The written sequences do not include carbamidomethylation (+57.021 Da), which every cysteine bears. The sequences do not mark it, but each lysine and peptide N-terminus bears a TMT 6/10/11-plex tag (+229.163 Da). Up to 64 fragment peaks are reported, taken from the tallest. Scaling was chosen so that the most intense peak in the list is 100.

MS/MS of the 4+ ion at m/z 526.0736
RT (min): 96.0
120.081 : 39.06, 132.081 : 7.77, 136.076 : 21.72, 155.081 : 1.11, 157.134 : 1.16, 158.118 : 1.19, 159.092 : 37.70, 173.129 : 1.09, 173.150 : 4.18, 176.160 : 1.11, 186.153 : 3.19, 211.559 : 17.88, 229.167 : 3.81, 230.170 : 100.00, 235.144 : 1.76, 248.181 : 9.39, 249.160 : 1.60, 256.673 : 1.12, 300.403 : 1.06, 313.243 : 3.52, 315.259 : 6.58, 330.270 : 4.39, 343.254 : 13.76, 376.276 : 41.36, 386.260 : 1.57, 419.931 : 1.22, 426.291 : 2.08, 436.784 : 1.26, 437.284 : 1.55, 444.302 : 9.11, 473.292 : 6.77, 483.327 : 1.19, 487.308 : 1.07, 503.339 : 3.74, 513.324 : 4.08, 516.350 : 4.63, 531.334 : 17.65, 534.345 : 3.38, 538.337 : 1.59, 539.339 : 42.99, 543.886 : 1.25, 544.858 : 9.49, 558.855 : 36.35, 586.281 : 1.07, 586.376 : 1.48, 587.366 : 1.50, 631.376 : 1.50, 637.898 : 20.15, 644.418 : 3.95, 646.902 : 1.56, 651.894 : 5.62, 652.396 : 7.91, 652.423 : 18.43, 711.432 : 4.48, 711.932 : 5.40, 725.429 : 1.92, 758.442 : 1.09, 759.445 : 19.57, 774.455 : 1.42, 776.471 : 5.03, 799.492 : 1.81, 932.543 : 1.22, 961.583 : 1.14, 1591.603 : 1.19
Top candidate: LTSIDKWFLYK
Conf.: 0.99
Alternative assignments: nothing close
Mods: only the fixed ones; Elemental formula: C94[13C]12H164N17[15N]3O23; Calculated monoisotopic mass: 2100.2592 Da; Order not shown by the fragments: none
What each peak is:
tag ion	230.170
y2	539.339
y1	376.276
immonium F	120.081
immonium W	159.092
b6++	558.855
immonium Y	136.076
b5	759.445
y3	652.423
b3	531.334
b1	343.254
b2	444.302
b7++ M+1	652.396
internal DK	473.292
a1	315.259
b7++	651.894
b3-H2O	513.324
b4	644.418
a3	503.339
b2-H2O	426.291
b8++	725.429
y4	799.492
internal IDK	586.376

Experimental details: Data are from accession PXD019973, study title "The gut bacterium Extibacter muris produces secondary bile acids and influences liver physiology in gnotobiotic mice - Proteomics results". The material is from Mus musculus. Recorded for this sample: material: liver. The digestion used trypsin. Acquired on Q Exactive HF.